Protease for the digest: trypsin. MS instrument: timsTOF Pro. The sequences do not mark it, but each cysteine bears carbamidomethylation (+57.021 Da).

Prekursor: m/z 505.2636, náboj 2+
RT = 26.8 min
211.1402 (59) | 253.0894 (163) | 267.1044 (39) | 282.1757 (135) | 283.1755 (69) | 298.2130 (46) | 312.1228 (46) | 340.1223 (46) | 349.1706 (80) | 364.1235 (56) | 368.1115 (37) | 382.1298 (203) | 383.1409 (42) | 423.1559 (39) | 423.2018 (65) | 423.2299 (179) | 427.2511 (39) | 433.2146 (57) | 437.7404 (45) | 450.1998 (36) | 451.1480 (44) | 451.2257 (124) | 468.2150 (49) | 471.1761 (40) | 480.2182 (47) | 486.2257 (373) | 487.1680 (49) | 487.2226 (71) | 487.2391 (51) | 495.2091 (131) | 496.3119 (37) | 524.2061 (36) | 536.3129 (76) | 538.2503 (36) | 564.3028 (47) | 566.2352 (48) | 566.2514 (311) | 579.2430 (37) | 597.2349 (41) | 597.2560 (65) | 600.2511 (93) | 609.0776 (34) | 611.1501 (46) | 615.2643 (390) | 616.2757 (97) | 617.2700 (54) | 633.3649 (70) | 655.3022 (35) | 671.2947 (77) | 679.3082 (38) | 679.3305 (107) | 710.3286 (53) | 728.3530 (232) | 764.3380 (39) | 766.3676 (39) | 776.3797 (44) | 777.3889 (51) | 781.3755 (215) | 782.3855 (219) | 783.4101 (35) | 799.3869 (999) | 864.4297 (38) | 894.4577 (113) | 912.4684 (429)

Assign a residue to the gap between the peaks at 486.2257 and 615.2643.
The match is glutamate (E): gap 129.0386, residue mass 129.0426.

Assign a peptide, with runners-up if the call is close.
PIALEHDSK - near certain

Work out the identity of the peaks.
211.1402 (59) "b(2)+" | 253.0894 (163) "int HD" | 267.1044 (39) "int EH" | 282.1757 (135) "b(3)+" | 283.1755 (69) "unassigned" | 298.2130 (46) "unassigned" | 312.1228 (46) "unassigned" | 340.1223 (46) "int HDS" | 349.1706 (80) "y(3)+" | 364.1235 (56) "int EHD-H2O" | 368.1115 (37) "unassigned" | 382.1298 (203) "int EHD" | 383.1409 (42) "unassigned" | 423.1559 (39) "unassigned" | 423.2018 (65) "b(8)-H2O++" | 423.2299 (179) "unassigned" | 427.2511 (39) "int IALE" | 433.2146 (57) "unassigned" | 437.7404 (45) "unassigned" | 450.1998 (36) "unassigned" | 451.1480 (44) "unassigned" | 451.2257 (124) "int ALEH" | 468.2150 (49) "y(4)-H2O+" | 471.1761 (40) "unassigned" | 480.2182 (47) "unassigned" | 486.2257 (373) "y(4)+" | 487.1680 (49) "unassigned" | 487.2226 (71) "unassigned" | 487.2391 (51) "unassigned" | 495.2091 (131) "unassigned" | 496.3119 (37) "unassigned" | 524.2061 (36) "unassigned" | 536.3129 (76) "unassigned" | 538.2503 (36) "unassigned" | 564.3028 (47) "unassigned" | 566.2352 (48) "unassigned" | 566.2514 (311) "unassigned" | 579.2430 (37) "unassigned" | 597.2349 (41) "unassigned" | 597.2560 (65) "y(5)-H2O+" | 600.2511 (93) "unassigned" | 609.0776 (34) "unassigned" | 611.1501 (46) "unassigned" | 615.2643 (390) "y(5)+" | 616.2757 (97) "unassigned" | 617.2700 (54) "unassigned" | 633.3649 (70) "unassigned" | 655.3022 (35) "unassigned" | 671.2947 (77) "unassigned" | 679.3082 (38) "unassigned" | 679.3305 (107) "unassigned" | 710.3286 (53) "y(6)-H2O+" | 728.3530 (232) "y(6)+" | 764.3380 (39) "unassigned" | 766.3676 (39) "unassigned" | 776.3797 (44) "b(7)+" | 777.3889 (51) "unassigned" | 781.3755 (215) "y(7)-H2O+" | 782.3855 (219) "y(7)-H2O+ isotope" | 783.4101 (35) "unassigned" | 799.3869 (999) "y(7)+" | 864.4297 (38) "unassigned" | 894.4577 (113) "y(8)-H2O+" | 912.4684 (429) "y(8)+"

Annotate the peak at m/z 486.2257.
The identity of the m/z 486.2257 peak is y(4)+: the last 4 residues (HDSK), charge 1+.

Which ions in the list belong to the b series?
b2, b3 and b7.